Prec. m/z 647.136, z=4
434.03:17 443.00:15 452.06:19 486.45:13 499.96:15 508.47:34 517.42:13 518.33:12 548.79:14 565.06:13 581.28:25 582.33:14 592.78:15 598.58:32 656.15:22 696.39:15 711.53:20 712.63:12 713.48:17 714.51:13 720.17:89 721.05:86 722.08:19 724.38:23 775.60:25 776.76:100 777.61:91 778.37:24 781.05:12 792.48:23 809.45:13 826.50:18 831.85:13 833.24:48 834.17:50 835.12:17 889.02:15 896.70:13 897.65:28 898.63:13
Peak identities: 776.76 [y_14++]; 720.17 [y_13++]; 833.24 [y_15++]; 598.58 [y_11++]; 897.65 [y_8 or y_16++]; 581.28 [y_5]; 792.48 [b_7]; 656.15 [y_12++]; 826.50 [y_7]; 713.48 [y_6]; 548.79 [y_10++]; 517.42 [b_9++]
Match: EK(+4)R(+6)PEAAQLLEDVQAALK(+4)PFSVK(+4) 99%
Formula: C109[13C]6H179[2H]12N31O35 | Protein match: Cysteine--tRNA ligase, cytoplasmic (CARS1, P49589)

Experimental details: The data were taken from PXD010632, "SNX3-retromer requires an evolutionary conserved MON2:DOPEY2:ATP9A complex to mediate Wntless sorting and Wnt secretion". In terms of species, the sample is from Homo sapiens. Sample details: strain: RPE-1; material: cell lysate; extract: GFP nanotrap immunoprecipitation; silac channels: GFP (light), GFP-SNX3 (medium), GFP-SNX12 (heavy). Digestion was done with trypsin. Instrument and fragmentation method: LTQ Orbitrap Velos, CID. Fragment tolerance: 0.5 m/z.